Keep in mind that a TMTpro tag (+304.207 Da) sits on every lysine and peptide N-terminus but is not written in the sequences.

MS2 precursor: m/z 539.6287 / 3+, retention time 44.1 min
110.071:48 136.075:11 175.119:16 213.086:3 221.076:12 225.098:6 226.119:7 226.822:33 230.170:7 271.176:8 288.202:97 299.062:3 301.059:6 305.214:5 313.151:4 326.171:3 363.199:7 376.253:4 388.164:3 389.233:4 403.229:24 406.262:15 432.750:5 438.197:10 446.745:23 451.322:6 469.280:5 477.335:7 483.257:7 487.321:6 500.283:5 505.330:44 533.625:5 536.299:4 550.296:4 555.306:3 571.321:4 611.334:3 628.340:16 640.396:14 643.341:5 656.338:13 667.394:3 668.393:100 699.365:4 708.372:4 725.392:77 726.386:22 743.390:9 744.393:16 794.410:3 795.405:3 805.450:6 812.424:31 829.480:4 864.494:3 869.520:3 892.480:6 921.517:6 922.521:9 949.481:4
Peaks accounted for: 110.071 (imm(H)) | 136.075 (imm(Y)) | 175.119 (y1) | 213.086 (int(PD)) | 225.098 (int(HS)) | 226.119 (int(PGA)) | 271.176 (y2-NH3) | 288.202 (y2) | 305.214 (whole tag) | 313.151 (int(SPGA)) | 326.171 (int(PDI)) | 363.199 (y7^2+) | 388.164 (int(YHS)) | 403.229 (y3) | 406.262 (b1) | 438.197 (int(PGAPD)) | 446.745 (b5^2+) | 477.335 (a2) | 483.257 (y4-NH3) | 487.321 (b2-H2O) | 500.283 (y4) | 505.330 (b2) | 533.625 (parent-H2O^3+) | 550.296 (b8-H2O^2+) | 571.321 (y5) | 628.340 (y6) | 640.396 (a3) | 656.338 (b10-H2O^2+) | 668.393 (b3) | 708.372 (y7-NH3) | 725.392 (y7) | 794.410 (y8-H2O) | 795.405 (y8-NH3) | 805.450 (b4) | 812.424 (y8) | 864.494 (a5) | 892.480 (b5) | 949.481 (y9)
Match: TVYHSPGAPDIR - secure, 99%
Elemental formula: C66[13C]7H114N18[15N]2O21
Mass error: -0.0 ppm
Bond coverage: 11 of 11
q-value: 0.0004
Order not fixed by the main ion series: none

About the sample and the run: Cleavage enzyme: trypsin. The spectra were recorded on Orbitrap Fusion Lumos.